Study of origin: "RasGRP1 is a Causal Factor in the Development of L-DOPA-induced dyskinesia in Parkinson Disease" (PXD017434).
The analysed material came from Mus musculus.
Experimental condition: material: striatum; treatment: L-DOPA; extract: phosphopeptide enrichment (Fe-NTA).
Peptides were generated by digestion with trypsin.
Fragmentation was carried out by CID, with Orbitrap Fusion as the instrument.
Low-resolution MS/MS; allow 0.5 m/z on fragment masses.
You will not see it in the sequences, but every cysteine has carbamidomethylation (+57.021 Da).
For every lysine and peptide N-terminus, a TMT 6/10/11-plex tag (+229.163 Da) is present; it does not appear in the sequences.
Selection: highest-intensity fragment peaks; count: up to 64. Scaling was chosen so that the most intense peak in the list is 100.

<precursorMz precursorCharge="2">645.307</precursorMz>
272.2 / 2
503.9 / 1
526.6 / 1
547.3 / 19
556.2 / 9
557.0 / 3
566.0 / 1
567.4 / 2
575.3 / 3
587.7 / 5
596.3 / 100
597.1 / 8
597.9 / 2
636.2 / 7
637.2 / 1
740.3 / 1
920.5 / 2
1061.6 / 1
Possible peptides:
  RGS[+79.9663]ART[+79.9663]PR - 0.60
Peak assignments: prec-H3PO4(2+) = 596.3, prec-H2O(2+) = 636.2, b6-H3PO4 = 920.5, y2 = 272.2